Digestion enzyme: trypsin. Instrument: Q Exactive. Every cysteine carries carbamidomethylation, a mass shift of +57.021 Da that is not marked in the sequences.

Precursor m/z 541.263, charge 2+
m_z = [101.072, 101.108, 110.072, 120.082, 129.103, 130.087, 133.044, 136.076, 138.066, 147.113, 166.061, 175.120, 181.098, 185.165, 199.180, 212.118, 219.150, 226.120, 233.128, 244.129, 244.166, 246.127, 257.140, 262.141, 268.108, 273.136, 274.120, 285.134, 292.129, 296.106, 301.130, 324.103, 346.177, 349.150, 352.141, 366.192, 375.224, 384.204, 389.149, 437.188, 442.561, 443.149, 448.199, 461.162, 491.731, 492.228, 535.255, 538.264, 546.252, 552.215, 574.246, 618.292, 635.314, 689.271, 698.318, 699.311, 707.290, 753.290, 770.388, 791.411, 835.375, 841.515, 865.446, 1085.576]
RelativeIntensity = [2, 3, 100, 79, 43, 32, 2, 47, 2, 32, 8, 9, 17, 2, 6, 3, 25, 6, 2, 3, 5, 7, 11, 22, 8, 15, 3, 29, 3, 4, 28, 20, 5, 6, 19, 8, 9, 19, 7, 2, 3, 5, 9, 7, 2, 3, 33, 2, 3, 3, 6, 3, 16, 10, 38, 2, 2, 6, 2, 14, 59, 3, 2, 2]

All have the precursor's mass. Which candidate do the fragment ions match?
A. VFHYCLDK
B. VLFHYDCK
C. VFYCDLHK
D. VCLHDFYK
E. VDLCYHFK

A.

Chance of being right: 0.99
Peak identities: {"147.113": "y1 +K", "262.141": "y2 +D", "375.224": "y3 +L", "535.255": "y4 +C", "698.318": "y5 +Y", "835.375": "y6 +H", "491.731": "y7^2 +F", "384.204": "b3 +VFH", "707.290": "b5 +YC", "129.103": "y1-H2O", "130.087": "y1-NH3", "244.129": "y2-H2O", "366.192": "b3-H2O", "219.150": "a2", "246.127": "internal-CL-CO", "257.140": "internal-FH-CO", "273.136": "internal-HY-CO", "274.120": "internal-CL", "285.134": "internal-FH", "296.106": "internal-YC-CO", "301.130": "internal-HY", "324.103": "internal-YC", "389.149": "internal-CLD", "437.188": "internal-YCL", "448.199": "internal-FHY", "461.162": "internal-HYC", "552.215": "internal-YCLD", "574.246": "internal-HYCL", "101.108": "imm. K", "110.072": "imm. H", "120.082": "imm. F", "133.044": "imm. C(cam)", "136.076": "imm. Y"}
Looks chimeric with: YQGVPYAER (2+), giving y1 175.120, b2 292.129, b3 349.150, y4 538.264, y5 635.314, y7 791.411